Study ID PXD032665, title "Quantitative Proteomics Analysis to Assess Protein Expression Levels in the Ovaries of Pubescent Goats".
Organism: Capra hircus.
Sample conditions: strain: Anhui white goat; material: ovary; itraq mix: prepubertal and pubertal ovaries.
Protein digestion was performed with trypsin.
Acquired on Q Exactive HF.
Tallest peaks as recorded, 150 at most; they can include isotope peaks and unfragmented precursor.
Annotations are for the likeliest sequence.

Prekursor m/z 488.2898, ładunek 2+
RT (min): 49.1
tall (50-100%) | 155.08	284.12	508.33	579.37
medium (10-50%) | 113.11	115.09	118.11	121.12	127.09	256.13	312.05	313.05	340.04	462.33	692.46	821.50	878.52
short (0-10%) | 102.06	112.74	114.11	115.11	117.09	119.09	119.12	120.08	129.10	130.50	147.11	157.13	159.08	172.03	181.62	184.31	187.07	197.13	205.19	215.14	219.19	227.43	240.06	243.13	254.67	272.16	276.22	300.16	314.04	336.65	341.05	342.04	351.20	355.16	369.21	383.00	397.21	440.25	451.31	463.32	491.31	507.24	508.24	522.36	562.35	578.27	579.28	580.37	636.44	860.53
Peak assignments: [(451.31, "y1"), (508.33, "y2"), (692.46, "y4"), (821.50, "y5"), (155.08, "b2"), (284.12, "b3"), (355.16, "b4"), (491.31, "y2-NH3"), (127.09, "a2"), (256.13, "a3"), (102.06, "Imm-E"), (113.11, "reporter ion"), (114.11, "reporter ion"), (115.11, "reporter ion"), (118.11, "reporter ion"), (119.12, "reporter ion"), (121.12, "reporter ion")]
Interpretation: GPEALGK[iTRAQ8plex] [high]
Modifications: an iTRAQ 8-plex tag on K7
Monoisotopic mass: 974.5703 Da
Precursor mass error: -5.4 ppm
Intensity explained: 48%
Backbone bonds with an ion: 5 of 6
Precursor neutral mass: 974.565 Da
Order not fixed by the main ion series: G1-P2